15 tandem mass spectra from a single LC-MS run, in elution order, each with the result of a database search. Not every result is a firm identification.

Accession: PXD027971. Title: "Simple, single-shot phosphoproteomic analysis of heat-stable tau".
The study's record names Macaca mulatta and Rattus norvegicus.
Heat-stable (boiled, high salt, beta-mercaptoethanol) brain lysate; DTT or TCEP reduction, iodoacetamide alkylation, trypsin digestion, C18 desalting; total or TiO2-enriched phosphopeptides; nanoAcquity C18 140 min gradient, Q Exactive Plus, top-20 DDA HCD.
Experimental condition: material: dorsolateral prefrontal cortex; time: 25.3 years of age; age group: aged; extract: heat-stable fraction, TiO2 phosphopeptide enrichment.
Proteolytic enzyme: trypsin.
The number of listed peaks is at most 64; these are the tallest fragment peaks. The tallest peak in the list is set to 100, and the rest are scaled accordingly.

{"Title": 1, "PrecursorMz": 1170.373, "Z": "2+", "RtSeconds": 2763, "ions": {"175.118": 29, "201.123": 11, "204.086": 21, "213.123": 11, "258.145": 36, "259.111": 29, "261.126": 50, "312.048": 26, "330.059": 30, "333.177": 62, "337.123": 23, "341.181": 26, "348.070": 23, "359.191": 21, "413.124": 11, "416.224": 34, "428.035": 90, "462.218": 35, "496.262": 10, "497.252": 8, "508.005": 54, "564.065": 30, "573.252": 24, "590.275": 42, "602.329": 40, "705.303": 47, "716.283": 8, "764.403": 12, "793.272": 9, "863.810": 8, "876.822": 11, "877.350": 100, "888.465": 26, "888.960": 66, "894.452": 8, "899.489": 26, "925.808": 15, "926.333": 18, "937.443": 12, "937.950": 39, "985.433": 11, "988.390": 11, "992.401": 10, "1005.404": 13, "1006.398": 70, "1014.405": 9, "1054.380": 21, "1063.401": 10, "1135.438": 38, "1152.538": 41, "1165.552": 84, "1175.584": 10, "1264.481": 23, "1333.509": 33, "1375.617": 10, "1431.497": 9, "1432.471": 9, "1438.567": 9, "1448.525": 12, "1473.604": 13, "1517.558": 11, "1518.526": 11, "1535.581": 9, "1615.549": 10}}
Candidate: TGVTS[+79.9663]TS[+79.9663]DS[+79.9663]EEEGDDQEGEK
Match confidence: about even
Could also be: TGVTST[+79.9663]S[+79.9663]DS[+79.9663]EEEGDDQEGEK - less likely; TGVTS[+79.9663]T[+79.9663]SDS[+79.9663]EEEGDDQEGEK - less likely
Ion assignments under the best match:
333.177  y3
462.218  y4
590.275  y5
705.303  y6
877.350  y8
1006.398  y9
1135.438  y10
1264.481  y11
1431.497  y12
258.145  b3
359.191  b4
573.252  y5-NH3
988.390  y9-H2O
1333.509  y12-H3PO4
1448.525  y13-H3PO4
1615.549  y14-H3PO4
341.181  b4-H2O

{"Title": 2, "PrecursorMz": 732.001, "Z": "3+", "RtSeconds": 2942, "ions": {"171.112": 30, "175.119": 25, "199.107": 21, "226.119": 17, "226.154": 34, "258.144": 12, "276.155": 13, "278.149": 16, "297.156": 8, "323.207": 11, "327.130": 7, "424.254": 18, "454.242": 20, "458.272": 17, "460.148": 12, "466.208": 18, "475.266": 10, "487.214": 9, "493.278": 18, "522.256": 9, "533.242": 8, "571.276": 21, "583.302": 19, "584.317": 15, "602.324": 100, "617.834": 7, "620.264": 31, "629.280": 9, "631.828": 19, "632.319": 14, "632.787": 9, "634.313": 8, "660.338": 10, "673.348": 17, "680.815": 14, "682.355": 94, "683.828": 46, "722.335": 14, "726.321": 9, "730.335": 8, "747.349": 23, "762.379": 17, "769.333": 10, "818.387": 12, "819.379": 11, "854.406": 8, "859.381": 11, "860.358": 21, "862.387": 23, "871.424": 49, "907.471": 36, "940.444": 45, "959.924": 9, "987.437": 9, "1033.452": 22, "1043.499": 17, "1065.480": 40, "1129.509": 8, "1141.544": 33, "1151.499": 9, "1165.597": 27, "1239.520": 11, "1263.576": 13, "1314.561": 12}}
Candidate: KGEGDAATEQAAPQAPASSEEK with a sodium ion in place of a proton (+21.982 Da) (unlocalised)
Match confidence: about even
Could also be: none found
Ion assignments:
276.155  y2
769.333  y7
1065.480  y10
533.242  y10++
1033.452  y21++
487.214  b5
730.335  b8
859.381  b9
987.437  b10
1129.509  b12
959.924  b20++
258.144  y2-H2O
297.156  b3-H2O
726.321  prec-NH3+++

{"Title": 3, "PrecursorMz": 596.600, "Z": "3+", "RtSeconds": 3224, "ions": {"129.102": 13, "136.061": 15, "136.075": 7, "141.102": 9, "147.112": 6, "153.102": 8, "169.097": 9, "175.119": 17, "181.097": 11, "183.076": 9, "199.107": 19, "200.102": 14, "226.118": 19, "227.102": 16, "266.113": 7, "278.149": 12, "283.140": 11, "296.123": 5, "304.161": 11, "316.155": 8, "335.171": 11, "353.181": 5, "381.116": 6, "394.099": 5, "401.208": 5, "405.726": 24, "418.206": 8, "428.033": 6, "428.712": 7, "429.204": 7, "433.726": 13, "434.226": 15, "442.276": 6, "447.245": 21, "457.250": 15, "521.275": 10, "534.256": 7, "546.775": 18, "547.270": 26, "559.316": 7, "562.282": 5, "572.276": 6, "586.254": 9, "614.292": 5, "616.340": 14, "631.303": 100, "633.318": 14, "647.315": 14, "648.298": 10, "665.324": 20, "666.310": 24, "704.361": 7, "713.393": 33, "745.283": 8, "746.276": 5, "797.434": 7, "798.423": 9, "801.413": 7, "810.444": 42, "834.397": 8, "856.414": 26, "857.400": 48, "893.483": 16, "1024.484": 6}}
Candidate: T[+79.9663]Q[+0.9840]TPPASPAPQPTEER
Match confidence: more likely than not
Could also be: T[+79.9663]QTPPASPAPQ[+0.9840]PTEER - less likely
Ion assignments under the best match:
175.119  y1
304.161  y2
534.256  y4
631.303  y5
316.155  y5++
856.414  y7
428.712  y7++
547.270  y10-H2O++
394.099  b3-H2O
666.310  b7-H3PO4
746.276  b7-H2O
834.397  b9-H3PO4
353.181  PPAS internal
521.275  PPASPA internal

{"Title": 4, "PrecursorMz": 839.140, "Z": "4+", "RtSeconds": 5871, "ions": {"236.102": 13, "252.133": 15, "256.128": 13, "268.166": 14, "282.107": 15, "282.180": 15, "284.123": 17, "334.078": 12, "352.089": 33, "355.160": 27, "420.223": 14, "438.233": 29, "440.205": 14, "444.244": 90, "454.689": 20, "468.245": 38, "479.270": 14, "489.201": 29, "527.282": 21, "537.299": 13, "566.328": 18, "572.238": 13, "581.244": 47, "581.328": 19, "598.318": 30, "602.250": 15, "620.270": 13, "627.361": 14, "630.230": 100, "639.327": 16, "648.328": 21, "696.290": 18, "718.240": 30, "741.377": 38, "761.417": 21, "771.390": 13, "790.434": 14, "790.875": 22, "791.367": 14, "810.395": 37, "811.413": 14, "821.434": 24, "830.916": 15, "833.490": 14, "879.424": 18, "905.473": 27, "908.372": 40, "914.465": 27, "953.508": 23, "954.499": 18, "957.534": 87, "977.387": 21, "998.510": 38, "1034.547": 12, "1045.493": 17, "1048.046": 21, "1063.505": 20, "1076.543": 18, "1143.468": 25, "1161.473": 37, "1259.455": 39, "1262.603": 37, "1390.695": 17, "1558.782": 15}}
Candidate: ADPALLNNHSNLKPAPTAPAVPSS[+79.9663]PDAT[+79.9663]PEAK picked at isotope +2
Match confidence: highly likely
Could also be: none found
Ion assignments:
444.244  y4
696.290  y6
908.372  y8
454.689  y8++
1259.455  y11
630.230  y11++
284.123  b3
355.160  b4
468.245  b5
581.328  b6
527.282  y5-H3PO4
598.318  y6-H3PO4
810.395  y8-H3PO4
977.387  y9-H3PO4
489.201  y9-H3PO4++
1161.473  y11-H3PO4
581.244  y11-H3PO4++
1262.603  b25-NH3++
256.128  a3
268.166  PAV internal
282.180  PAL internal
334.078  PSS[+79.9663]-H2O internal
352.089  PSS[+79.9663] internal
438.233  PAPTA internal
537.299  PTAPAV internal

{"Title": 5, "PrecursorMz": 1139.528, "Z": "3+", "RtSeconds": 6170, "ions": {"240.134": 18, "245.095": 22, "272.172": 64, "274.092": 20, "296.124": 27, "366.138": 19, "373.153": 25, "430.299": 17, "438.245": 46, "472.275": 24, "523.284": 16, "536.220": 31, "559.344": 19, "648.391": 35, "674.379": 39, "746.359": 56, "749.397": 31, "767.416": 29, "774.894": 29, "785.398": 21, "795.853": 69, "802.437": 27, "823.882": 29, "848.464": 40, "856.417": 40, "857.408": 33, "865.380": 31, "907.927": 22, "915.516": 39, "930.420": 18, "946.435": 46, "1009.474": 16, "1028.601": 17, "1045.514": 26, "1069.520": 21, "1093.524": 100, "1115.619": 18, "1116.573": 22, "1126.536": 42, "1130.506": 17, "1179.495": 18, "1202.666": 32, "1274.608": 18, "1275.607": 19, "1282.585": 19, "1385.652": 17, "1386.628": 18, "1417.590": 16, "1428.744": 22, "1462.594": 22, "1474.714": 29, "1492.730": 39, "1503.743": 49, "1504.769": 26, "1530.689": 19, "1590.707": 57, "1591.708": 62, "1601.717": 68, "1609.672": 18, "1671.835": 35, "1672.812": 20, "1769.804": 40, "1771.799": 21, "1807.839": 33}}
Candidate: LAGAEEERPGT[+79.9663]PELAPAPM[+15.9949]QSAAVAEPLPS[+79.9663]PR picked at isotope +1
Match confidence: more likely than not
Could also be: LAGAEEERPGT[+79.9663]PELAPAP[+15.9949]MQSAAVAEPLPS[+79.9663]PR picked at isotope +1 - less likely
Ion assignments under the best match:
272.172  y2
536.220  y4
746.359  y6
946.435  y8
1045.514  y9
1274.608  y12
823.882  y15++
907.927  y17++
856.417  b8
1417.590  b13
1530.689  b14
1601.717  b15
1769.804  b17
438.245  y4-H3PO4
648.391  y6-H3PO4
848.464  y8-H3PO4
1385.652  y13-NH3
774.894  y15-H3PO4++
1093.524  b11-H3PO4
1503.743  b15-H3PO4
1671.835  b17-H3PO4
240.134  APA internal
245.095  PM[+15.9949] internal
373.153  PM[+15.9949]Q internal
1275.607  y12 isotope

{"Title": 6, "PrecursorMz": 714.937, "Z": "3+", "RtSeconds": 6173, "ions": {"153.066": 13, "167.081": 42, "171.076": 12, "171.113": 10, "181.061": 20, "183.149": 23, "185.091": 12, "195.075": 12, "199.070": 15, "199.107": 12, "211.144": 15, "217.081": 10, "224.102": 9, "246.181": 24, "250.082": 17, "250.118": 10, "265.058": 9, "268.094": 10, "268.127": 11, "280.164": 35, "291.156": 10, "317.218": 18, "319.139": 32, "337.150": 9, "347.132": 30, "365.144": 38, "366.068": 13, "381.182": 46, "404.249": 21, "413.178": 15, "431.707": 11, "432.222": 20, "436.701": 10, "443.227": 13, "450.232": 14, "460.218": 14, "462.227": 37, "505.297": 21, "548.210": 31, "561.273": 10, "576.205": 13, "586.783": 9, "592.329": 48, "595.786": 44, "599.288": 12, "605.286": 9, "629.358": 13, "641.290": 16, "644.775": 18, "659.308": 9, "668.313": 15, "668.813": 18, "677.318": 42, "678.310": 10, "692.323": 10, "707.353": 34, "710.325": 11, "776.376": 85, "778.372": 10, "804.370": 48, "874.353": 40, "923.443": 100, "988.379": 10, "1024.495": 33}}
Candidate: ESS[+79.9663]PLYS[+79.9663]PTFS[+79.9663]DSTSAVK
Match confidence: highly likely
Could also be: none found
Ion assignments:
246.181  y2
317.218  y3
404.249  y4
505.297  y5
592.329  y6
707.353  y7
874.353  y8
217.081  b2
776.376  y8-H3PO4
923.443  y9-H3PO4
462.227  y9-H3PO4++
1024.495  y10-H3PO4
561.273  y11-H3PO4++
644.775  y12-H3PO4++
199.070  b2-H2O
366.068  b3-H2O
576.205  b5-H2O
659.308  b6-H3PO4

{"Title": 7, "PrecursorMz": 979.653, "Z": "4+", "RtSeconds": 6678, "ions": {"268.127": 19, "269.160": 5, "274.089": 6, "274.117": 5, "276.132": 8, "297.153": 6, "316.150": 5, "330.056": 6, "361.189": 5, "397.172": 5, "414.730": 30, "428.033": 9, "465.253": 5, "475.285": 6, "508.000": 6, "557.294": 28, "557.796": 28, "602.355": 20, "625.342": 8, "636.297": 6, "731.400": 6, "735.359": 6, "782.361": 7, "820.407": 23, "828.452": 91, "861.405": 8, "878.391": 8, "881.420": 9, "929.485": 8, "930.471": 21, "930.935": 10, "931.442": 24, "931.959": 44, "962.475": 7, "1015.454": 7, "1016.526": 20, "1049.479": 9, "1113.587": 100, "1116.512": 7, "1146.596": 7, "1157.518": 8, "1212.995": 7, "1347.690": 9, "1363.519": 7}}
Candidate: GFADS[+79.9663]LEQTNHEKDSESS[+79.9663]NDDTSFPSTPEAIKDR picked at isotope +1
Match confidence: less likely
Could also be: GFADS[+79.9663]LEQTNHEKDSES[+79.9663]SNDDTSFPSTPEAIKDR picked at isotope +1 - less likely; GFADS[+79.9663]LEQTNHEKDS[+79.9663]ESSNDDTSFPSTPEAIKDR picked at isotope +1 - less likely; GFADSLEQTNHEKDSES[+79.9663]S[+79.9663]NDDTSFPSTPEAIKDR picked at isotope +1 - less likely
Ion assignments under the best match:
602.355  y5
731.400  y6
828.452  y7
414.730  y7++
929.485  y8
465.253  y8++
1016.526  y9
1113.587  y10
557.294  y10++
1347.690  y12
276.132  b3
931.442  y17-H3PO4++
557.796  y10++ isotope

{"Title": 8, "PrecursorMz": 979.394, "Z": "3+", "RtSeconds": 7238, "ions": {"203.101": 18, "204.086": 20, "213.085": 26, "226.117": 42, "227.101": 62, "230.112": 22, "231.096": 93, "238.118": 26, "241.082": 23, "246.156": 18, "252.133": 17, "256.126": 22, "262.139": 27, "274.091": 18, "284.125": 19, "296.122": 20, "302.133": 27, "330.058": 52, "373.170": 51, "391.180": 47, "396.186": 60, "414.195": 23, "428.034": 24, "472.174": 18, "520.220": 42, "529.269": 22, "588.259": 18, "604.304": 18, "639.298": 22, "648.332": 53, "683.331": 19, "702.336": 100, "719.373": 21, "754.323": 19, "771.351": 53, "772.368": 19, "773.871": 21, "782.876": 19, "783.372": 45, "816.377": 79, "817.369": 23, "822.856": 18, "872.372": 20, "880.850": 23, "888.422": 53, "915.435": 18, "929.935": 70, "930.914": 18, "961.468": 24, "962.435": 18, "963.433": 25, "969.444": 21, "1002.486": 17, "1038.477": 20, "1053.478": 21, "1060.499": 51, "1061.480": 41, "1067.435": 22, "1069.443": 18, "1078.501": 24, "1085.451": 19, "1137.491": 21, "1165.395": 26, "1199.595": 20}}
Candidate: TEATQGLDYVPSAGTIS[+79.9663]PTS[+79.9663]S[+79.9663]LEEDK
Match confidence: less likely
Could also be: TEATQGLDYVPSAGTIS[+79.9663]PT[+79.9663]SS[+79.9663]LEEDK - less likely; TEATQGLDYVPSAGTIS[+79.9663]PT[+79.9663]S[+79.9663]SLEEDK - less likely
Ion assignments under the best match:
262.139  y2
391.180  y3
520.220  y4
1165.395  y9
231.096  b2
302.133  b3
588.259  b6
816.377  b8
1078.501  b10
373.170  y3-H2O
702.336  y6-H3PO4
1067.435  y9-H3PO4
880.850  y16-H3PO4++
213.085  b2-H2O
284.125  b3-H2O
683.331  b7-H2O
1060.499  b10-H2O
1061.480  b10-NH3
203.101  a2
230.112  AGT internal
238.118  PSA-H2O internal
256.126  PSA internal
414.195  QGLD internal

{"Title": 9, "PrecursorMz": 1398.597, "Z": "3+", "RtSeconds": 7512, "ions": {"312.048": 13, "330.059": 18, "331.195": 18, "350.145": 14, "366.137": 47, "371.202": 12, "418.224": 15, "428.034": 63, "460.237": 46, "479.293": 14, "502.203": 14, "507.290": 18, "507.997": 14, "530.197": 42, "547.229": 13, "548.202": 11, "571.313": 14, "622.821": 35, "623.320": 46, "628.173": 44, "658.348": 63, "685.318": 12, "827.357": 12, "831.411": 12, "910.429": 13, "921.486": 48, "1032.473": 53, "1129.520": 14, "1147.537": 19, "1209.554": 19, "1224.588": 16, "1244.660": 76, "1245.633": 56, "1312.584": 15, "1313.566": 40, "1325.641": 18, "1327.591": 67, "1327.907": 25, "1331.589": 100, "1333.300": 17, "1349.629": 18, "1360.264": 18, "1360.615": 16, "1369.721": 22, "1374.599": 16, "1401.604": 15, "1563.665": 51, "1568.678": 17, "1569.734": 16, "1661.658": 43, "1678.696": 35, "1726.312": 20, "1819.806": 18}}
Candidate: QS[+79.9663]PDHPTVGAGVLHITENGPTEVDYS[+79.9663]PSDMQDSSLSHK picked at isotope +1
Match confidence: about even
Could also be: none found
Ion assignments:
371.202  y3
571.313  y5
658.348  y6
1032.473  y9
1331.589  y12
1661.658  y14
1819.806  b17
910.429  b17++
1313.566  y12-H2O
1563.665  y14-H3PO4
1678.696  y15-H3PO4
547.229  b5-H3PO4
628.173  b5-NH3
350.145  PDH internal

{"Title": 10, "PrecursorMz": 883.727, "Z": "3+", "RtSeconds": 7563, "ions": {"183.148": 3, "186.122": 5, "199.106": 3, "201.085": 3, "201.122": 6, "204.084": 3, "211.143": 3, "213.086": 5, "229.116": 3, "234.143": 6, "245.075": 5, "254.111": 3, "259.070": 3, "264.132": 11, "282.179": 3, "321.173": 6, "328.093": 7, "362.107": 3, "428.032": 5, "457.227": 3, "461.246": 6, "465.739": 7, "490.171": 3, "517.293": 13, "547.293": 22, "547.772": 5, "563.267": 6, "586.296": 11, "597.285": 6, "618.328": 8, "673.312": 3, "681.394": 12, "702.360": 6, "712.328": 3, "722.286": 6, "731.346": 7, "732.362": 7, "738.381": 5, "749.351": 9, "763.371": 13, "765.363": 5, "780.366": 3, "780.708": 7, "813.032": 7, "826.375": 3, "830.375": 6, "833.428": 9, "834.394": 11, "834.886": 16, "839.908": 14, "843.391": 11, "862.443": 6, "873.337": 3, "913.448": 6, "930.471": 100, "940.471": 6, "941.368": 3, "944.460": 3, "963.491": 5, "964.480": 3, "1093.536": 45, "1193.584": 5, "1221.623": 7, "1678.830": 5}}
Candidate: C[+57.0215]PSPTM[+15.9949]S[+79.9663]LPSSWKYPTNAPGAFR picked at isotope +1
Match confidence: less likely
Could also be: C[+57.0215]PS[+79.9663]PTM[+15.9949]SLPSSWKYPTNAPGAFR picked at isotope +1 - less likely; C[+57.0215]PSPT[+79.9663]M[+15.9949]SLPSSWKYPTNAPGAFR picked at isotope +1 - less likely
Ion assignments under the best match:
547.293  y5
618.328  y6
732.362  y7
833.428  y8
930.471  y9
465.739  y9++
1093.536  y10
1221.623  y11
1678.830  y15
839.908  y15++
913.448  y9-NH3
457.227  y9-NH3++
183.148  LP-CO internal
199.106  PT internal
211.143  LP internal
586.296  PSSWK internal
749.351  PSSWKY internal

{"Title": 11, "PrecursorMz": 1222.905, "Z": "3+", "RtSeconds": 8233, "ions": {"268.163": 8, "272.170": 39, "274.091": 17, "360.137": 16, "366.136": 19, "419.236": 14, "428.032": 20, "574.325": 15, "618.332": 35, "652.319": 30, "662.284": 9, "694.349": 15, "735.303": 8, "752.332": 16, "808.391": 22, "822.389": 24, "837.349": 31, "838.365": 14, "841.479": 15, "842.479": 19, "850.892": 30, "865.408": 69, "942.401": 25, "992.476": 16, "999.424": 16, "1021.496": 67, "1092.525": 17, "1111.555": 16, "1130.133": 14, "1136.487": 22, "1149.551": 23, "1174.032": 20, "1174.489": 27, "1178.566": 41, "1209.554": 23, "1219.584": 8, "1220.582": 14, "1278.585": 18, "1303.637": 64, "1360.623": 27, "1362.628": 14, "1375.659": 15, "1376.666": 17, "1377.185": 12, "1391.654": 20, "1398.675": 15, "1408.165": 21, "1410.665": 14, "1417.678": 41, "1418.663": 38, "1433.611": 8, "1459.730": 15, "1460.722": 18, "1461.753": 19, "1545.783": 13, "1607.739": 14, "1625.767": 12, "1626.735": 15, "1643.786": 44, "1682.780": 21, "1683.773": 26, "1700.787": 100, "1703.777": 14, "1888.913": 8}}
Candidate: AGLGHIS[+79.9663]PEGPLSLSEGPSVGPEGGPGGAGVGGGSSTFPR picked at isotope +1
Match confidence: highly likely
Could also be: none found
Ion assignments:
272.170  y2
419.236  y3
694.349  y6
808.391  y8
865.408  y9
1021.496  y11
1092.525  y12
1149.551  y13
1303.637  y15
652.319  y15++
1417.678  y17
1643.786  y19
822.389  y19++
1700.787  y20
850.892  y20++
992.476  y23++
942.401  b9
999.424  b10
1209.554  b12
1625.767  b16
1682.780  b17
1626.735  y19-NH3
1683.773  y20-NH3
1220.582  y28-NH3++
1418.663  y32-NH3++
1703.777  y37-H2O++
618.332  b7-H3PO4
1278.585  b13-H2O
1391.654  b14-H2O
1607.739  b16-H2O
268.163  GPL internal

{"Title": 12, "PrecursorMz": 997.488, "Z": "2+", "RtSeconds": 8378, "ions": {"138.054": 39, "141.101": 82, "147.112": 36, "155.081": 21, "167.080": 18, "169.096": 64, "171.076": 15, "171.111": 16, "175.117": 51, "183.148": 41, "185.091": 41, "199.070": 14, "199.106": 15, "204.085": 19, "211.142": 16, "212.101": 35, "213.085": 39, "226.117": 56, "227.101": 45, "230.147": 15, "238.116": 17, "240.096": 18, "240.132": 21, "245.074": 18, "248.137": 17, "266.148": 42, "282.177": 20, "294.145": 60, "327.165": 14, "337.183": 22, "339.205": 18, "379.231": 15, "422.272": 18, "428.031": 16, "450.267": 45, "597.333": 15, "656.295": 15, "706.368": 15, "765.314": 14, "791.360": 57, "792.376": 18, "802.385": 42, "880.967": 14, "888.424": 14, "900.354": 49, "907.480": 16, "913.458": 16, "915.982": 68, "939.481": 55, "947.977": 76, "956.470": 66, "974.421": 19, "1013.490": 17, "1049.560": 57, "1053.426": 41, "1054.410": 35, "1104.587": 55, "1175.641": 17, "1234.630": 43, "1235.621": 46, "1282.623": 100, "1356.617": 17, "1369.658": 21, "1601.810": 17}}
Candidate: APPALFGHTLVAS[+79.9663]LEDM[+15.9949]K picked at isotope +1
Match confidence: about even
Could also be: APPALFGHT[+79.9663]LVASLEDM[+15.9949]K picked at isotope +1 - less likely
Ion assignments under the best match:
147.112  y1
294.145  y2
169.096  b2
266.148  b3
337.183  b4
450.267  b5
597.333  b6
1175.641  b12
230.147  y2-CH4SO
791.360  y7-H3PO4
248.137  b3-H2O
1601.810  b16-H3PO4
141.101  a2
422.272  a5
947.977  prec-H3PO4++
282.177  PAL internal
379.231  PPAL internal

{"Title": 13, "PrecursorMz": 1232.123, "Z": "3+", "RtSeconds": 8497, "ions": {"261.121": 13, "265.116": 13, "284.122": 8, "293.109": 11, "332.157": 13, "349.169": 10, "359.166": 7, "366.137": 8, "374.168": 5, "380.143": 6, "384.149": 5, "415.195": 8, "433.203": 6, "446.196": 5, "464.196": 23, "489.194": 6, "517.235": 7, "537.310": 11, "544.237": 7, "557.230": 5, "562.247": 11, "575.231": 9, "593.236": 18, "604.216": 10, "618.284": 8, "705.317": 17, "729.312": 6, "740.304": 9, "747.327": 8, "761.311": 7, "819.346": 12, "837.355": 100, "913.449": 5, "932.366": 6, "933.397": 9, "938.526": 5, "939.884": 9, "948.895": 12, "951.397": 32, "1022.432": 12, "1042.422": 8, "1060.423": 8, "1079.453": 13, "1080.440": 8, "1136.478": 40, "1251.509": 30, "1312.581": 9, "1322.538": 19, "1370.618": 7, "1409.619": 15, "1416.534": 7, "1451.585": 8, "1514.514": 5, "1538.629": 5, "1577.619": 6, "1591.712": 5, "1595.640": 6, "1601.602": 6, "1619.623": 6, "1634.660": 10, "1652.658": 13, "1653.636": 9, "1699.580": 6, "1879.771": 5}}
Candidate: GQPYATEWS[+79.9663]DDES[+79.9663]GNPFGGSEAN[+0.9840]GGANPFEDDSK picked at isotope +1
Match confidence: highly likely
Could also be: none found
Ion assignments:
349.169  y3
464.196  y4
593.236  y5
740.304  y6
837.355  y7
951.397  y8
1022.432  y9
1079.453  y10
1136.478  y11
1251.509  y12
1322.538  y13
1451.585  y14
1538.629  y15
1595.640  y16
1652.658  y17
948.895  y19++
446.196  b4
517.235  b5
618.284  b6
747.327  b7
933.397  b8
575.231  y5-H2O
819.346  y7-H2O
1577.619  y16-H2O
1634.660  y17-H2O
1879.771  y19-NH3
939.884  y19-H2O++
729.312  b7-H2O
1699.580  b15-H3PO4
261.121  PY internal
332.157  PYA internal
359.166  NPF internal
374.168  PFE internal
433.203  PYAT internal
489.194  PFED internal
562.247  PYATE internal

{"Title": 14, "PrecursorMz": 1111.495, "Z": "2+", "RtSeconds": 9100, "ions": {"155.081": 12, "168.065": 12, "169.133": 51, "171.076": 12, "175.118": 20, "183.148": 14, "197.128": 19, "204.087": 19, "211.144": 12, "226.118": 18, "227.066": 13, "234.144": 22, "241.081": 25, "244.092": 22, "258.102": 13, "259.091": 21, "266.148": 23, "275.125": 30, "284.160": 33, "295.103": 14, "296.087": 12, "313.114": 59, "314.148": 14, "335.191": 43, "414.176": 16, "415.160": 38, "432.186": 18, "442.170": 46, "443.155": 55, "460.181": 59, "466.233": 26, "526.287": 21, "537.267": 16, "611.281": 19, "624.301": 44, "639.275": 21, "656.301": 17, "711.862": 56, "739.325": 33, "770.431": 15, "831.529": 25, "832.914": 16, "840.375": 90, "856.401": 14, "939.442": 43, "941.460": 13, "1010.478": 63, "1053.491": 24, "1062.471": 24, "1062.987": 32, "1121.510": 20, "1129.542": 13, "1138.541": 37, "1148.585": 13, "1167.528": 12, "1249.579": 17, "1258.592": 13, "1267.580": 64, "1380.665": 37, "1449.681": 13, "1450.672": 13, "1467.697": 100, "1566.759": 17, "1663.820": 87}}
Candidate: QDS[+79.9663]FPVSLEQAVTDSAMTSK picked at isotope +1
Match confidence: almost certain
Could also be: none found
Ion assignments:
234.144  y2
335.191  y3
466.233  y4
537.267  y5
624.301  y6
739.325  y7
840.375  y8
939.442  y9
1010.478  y10
1138.541  y11
1267.580  y12
1380.665  y13
1467.697  y14
1566.759  y15
1663.820  y16
244.092  b2
1121.510  y11-NH3
1249.579  y12-H2O
1449.681  y14-H2O
1450.672  y14-NH3
227.066  b2-NH3
313.114  b3-H3PO4
460.181  b4-H3PO4
656.301  b6-H3PO4
169.133  PV-CO internal
197.128  PV internal
266.148  PVS-H2O internal
284.160  PVS internal
526.287  PVSLE internal

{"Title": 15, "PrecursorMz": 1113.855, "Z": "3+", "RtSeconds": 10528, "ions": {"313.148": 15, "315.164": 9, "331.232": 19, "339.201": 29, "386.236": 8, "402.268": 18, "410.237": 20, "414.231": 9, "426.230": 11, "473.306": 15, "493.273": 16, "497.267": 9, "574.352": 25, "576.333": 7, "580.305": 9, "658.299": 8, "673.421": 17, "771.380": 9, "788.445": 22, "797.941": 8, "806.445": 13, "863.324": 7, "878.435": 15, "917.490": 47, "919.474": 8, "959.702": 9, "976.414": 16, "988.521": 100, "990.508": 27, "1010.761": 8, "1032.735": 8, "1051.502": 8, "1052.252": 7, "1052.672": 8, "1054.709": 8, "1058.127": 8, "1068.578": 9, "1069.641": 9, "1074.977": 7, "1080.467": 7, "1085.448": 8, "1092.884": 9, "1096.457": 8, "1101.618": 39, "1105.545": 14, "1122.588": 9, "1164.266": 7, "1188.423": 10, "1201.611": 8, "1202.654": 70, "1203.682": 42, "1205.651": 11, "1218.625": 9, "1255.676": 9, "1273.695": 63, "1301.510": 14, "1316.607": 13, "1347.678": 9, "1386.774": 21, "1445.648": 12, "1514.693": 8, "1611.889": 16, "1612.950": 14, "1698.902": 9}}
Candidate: LSNVSS[+79.9663]S[+79.9663]GS[+79.9663]INLLESPQLATLAEDVTAALAK
Match confidence: less likely
Could also be: LSNVS[+79.9663]SS[+79.9663]GS[+79.9663]INLLESPQLATLAEDVTAALAK - less likely; LSNVS[+79.9663]S[+79.9663]SGS[+79.9663]INLLESPQLATLAEDVTAALAK - less likely; LSNVS[+79.9663]S[+79.9663]S[+79.9663]GSINLLESPQLATLAEDVTAALAK - less likely
Ion assignments under the best match:
331.232  y3
402.268  y4
473.306  y5
574.352  y6
673.421  y7
788.445  y8
917.490  y9
988.521  y10
1202.654  y12
1273.695  y13
1386.774  y14
1611.889  y16
806.445  y16++
1698.902  y17
315.164  b3
414.231  b4
1255.676  y13-H2O
1188.423  b11-H3PO4
1301.510  b12-H3PO4
386.236  a4
313.148  SPQ internal
339.201  PQL internal
410.237  PQLA internal
426.230  SPQL internal